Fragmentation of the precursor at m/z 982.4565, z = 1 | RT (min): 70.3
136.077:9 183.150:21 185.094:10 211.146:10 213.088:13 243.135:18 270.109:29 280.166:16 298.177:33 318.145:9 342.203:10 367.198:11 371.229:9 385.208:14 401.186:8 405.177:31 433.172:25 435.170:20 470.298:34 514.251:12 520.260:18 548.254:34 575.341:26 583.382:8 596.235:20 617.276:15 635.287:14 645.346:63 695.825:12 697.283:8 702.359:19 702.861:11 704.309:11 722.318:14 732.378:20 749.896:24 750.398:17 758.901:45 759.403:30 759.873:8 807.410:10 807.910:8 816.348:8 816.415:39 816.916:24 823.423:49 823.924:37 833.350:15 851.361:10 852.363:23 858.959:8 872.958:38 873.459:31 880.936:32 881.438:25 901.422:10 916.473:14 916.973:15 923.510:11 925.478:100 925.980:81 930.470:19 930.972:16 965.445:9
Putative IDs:
1. FCSPISSEL, secure, 99%
Molecular formula: C43H67N9O15S
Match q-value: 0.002
Protein's organism: Homo sapiens
Neutral mass: 981.449 Da
Order taken from the database: F1-C2
Annotation: 645.346 y6 | 732.378 y7 | 435.170 b4 | 548.254 b5 | 635.287 b6 | 722.318 b7 | 851.361 b8 | 243.135 y2-18 | 617.276 b6-18 | 704.309 b7-18 | 833.350 b8-18 | 520.260 a5

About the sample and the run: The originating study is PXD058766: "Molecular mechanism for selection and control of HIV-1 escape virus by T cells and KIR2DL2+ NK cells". The study covers Homo sapiens and Human immunodeficiency virus 1. The study examines how HLA-C*12:02-restricted CD8+ T cells select an HIV-1 Pol escape mutant (PolV472A) and how KIR2DL2+ NK cells recognise cells infected with it. HLA class I immunopeptidomes were profiled from CD4.221-C*12:02 cells infected with wild-type NL4-3 or the PolV472A mutant virus, each sample split into odd and even HPLC fraction pools. Sample details: strain: CD4.221-C*12:02; material: B lymphoblastoid cells; treatment: HIV-1 NL4-3 PolV472A infection; genotype: virus Pol V472A mutant; time: 3 days post infection; extract: HLA class I peptides (W6/32 immunoprecipitation); fraction: even fraction pool. Which protease was used? None; the peptides were measured undigested. Mass spectrometer used: Q Exactive HF.